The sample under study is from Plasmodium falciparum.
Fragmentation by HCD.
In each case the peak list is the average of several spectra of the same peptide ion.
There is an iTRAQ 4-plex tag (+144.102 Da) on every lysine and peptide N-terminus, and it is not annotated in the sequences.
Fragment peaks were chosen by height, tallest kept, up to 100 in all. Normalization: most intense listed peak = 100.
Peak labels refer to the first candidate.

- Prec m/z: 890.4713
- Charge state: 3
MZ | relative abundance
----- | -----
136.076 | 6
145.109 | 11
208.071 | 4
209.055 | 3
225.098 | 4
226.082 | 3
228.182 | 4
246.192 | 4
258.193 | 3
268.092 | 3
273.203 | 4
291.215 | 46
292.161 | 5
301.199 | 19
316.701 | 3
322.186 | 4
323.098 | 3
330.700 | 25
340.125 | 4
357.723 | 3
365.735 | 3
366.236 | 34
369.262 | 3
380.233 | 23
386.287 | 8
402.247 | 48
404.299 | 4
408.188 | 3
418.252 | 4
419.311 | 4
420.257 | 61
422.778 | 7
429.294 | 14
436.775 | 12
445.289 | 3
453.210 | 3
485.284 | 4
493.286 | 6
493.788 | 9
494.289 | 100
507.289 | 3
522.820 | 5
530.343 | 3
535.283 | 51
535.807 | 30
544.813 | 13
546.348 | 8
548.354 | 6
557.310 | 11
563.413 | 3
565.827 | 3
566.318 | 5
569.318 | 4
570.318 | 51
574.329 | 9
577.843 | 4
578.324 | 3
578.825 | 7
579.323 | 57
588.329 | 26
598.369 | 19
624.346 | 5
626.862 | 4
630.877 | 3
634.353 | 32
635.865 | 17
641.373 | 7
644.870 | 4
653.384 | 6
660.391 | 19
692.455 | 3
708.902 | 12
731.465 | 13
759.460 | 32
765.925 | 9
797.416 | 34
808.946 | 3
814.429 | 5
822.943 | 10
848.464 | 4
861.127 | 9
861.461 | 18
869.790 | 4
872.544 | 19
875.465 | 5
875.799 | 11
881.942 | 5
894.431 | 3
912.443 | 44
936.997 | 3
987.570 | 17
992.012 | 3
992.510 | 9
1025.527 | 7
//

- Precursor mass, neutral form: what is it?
  Taking the proton mass 1.00728 off the m/z and then multiplying by 3 gives 2668.392 Da.

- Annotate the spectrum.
  291.22,y1 +K
420.26,y2 +E
535.28,y3 +D
634.35,y4 +V
797.42,y5 +Y
912.44,y6 +D
1025.53,y7 +I
546.35,b2 +KE
660.39,b3 +N
330.70,b3 2+
759.46,b4 +V
380.23,b4 2+
872.54,b5 +I
436.78,b5 2+
987.57,b6 +D
494.29,b6 2+
544.81,b7 2+ +T
588.33,b8 2+ +S
644.87,b9 2+ +L
708.90,b10 2+ +Q
765.93,b11 2+ +N
822.94,b12 2+ +N
937.00,b14 2+ +ID
273.20,y1-H2O
402.25,y2-H2O
894.43,y6-H2O
322.19,b3-NH3 2+
485.28,b6-H2O 2+
535.81,b7-H2O 2+
579.32,b8-H2O 2+
635.87,b9-H2O 2+
814.43,b12-NH3 2+
731.47,a4
136.08,immonium Y
145.11,tag ion

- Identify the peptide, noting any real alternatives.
  KENVIDTSLQNNIDYVDEK (confidence 99%)

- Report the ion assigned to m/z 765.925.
  That's b11 2+ at m/z 765.925, in other words the first 11 residues (KENVIDTSLQN), charge 2+.

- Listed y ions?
  y1, y2, y3, y4, y5, y6 and y7.

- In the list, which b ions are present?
  b2, b3, b4, b5, b6, b7, b8, b9, b10, b11, b12 and b14.